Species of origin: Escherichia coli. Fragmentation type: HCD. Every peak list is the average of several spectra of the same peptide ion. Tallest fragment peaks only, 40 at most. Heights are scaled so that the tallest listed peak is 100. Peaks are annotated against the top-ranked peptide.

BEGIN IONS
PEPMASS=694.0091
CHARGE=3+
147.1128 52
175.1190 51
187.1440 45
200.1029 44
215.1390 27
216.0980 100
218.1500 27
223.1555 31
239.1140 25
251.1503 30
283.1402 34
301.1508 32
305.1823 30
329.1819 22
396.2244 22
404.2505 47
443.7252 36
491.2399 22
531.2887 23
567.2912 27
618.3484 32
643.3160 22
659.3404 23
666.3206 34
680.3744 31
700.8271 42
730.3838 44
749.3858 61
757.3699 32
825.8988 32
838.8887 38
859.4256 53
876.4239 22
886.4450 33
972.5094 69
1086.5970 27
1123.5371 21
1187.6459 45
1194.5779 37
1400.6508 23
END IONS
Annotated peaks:
- 216.0980: b2
- 749.3858: y7
- 147.1128: y1
- 404.2505: y4
- 187.1440: int. LT-CO
- 200.1029: int. AAG
- 700.8271: y14²⁺
- 838.8887: b16²⁺
- 1194.5779: b12
- 443.7252: y8²⁺
- 666.3206: b13²⁺
- 886.4450: y8
- 757.3699: y15²⁺
- 618.3484: y6
- 825.8988: y16²⁺
- 223.1555: int. HI-CO
- 680.3744: b6
- 251.1503: int. HI
- 305.1823: y3
- 567.2912: b5
- 218.1500: y2
- 215.1390: int. LT
- 239.1140: int. TH
- 1400.6508: y14
- 876.4239: y17²⁺
- 329.1819: b3
- 643.3160: y13²⁺
- 1123.5371: b11
Top candidate: SQLTHIN[Deamidated]AAGEAHMVDVSAK
Confidence: 99%
Modified residues: deamidation on N7
Chemical formula: C87H142N26O31S
Theoretical neutral mass: 2079.0055 Da
Intensity explained: 69%
Cleavages seen: 14 of 19
Source protein: Cyclic pyranopterin monophosphate synthase (moaC, P0A738)
Position in protein: 2-21
Stretches of unproven order: S1-Q2, A8-E11, V15-D16